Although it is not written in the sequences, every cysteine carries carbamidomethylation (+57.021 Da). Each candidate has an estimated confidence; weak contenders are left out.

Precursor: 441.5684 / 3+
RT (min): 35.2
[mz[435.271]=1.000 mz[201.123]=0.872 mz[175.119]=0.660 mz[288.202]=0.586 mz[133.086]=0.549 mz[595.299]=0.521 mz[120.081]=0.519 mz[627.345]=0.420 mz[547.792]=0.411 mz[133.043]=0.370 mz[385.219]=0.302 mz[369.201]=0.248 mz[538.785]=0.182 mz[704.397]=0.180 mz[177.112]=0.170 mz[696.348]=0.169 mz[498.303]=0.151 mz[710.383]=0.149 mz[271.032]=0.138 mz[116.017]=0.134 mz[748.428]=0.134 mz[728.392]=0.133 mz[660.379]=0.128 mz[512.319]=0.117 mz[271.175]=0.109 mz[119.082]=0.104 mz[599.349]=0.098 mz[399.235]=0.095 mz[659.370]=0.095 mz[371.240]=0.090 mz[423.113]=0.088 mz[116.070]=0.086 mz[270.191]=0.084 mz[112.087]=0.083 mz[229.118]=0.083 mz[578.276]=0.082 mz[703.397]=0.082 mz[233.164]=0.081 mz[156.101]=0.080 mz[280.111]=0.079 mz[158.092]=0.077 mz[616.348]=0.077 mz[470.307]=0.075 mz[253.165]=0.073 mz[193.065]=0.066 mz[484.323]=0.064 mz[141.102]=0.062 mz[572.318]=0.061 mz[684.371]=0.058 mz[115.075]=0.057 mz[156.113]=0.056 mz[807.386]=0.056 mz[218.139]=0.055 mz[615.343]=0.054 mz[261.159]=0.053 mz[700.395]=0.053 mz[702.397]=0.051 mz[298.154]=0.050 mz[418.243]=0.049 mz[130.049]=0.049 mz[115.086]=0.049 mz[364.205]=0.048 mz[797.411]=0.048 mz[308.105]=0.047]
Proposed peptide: DIRLETCFLR [confident]
Monoisotopic mass: 1321.6813 Da
Precursor mass error: +1.6 ppm
Share of listed intensity explained: 71%
Bonds covered: 8 of 9
Protein match: Fibrillin-1 (FBN1, P35555)
Residues: 952-961
Protein's organism: Homo sapiens
Precursor neutral mass: 1321.683 Da
Labelled peaks: 112.087 = immonium R-NH3, 120.081 = immonium F, 133.043 = immonium C(cam), 158.092 = y1-NH3, 175.119 = y1, 201.123 = a2, 218.139 = y3++, 229.118 = b2, 233.164 = FL-CO internal, 261.159 = FL internal, 270.191 = y2-H2O, 271.175 = y2-NH3, 280.111 = CF-CO internal, 288.202 = y2, 298.154 = y4++, 308.105 = CF internal, 385.219 = b3, 399.235 = RLE internal, 418.243 = y3-NH3, 435.271 = y3, 470.307 = a4, 498.303 = b4, 512.319 = IRLE internal, 538.785 = y8-H2O++, 547.792 = y8++, 578.276 = y4-NH3, 595.299 = y4, 599.349 = a5, 627.345 = b5, 696.348 = y5, 700.395 = a6, 710.383 = b6-H2O, 728.392 = b6, 807.386 = y6-H2O

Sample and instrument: Species: Homo sapiens. Experimental condition: material: urine; clinical group: healthy; extract: protein fraction (ultrafiltration retentate, digested); fraction: fraction 6; method: LC-MS/MS, Q Exactive. The spectra were recorded with HCD fragmentation.